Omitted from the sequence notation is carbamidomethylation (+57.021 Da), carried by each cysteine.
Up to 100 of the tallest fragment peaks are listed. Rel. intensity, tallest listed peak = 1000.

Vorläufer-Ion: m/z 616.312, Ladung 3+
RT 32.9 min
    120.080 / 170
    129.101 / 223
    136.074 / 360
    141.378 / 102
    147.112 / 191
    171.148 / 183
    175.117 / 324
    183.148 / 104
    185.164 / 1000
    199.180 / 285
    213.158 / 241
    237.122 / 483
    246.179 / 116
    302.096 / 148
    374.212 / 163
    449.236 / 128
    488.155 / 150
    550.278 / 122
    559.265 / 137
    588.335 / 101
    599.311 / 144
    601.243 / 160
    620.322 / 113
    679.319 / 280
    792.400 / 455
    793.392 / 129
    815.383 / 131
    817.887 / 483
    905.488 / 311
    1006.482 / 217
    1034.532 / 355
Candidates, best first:
1. VLGDEADIEIIETHHR, probability 0.99
PTMs: none | Formula: C79H127N23O28 | Theoretical neutral mass: 1845.9221 Da | Bonds covered: 8 of 15 | Observed mass: 1845.914 Da | Order not shown by the fragments: V1-L2, G3-I8
Fragment ions: y(1) 175.117, a(2) 185.164, b(2) 213.158, internal GDE 302.096, y(3) 449.236, y(4) 550.278, y(5) 679.319, y(6) 792.400, y(14)^2+ 817.887, y(7) 905.488, y(8) 1034.532

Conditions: Digest: trypsin. Recorded with HCD fragmentation (instrument: Orbitrap Exploris 480).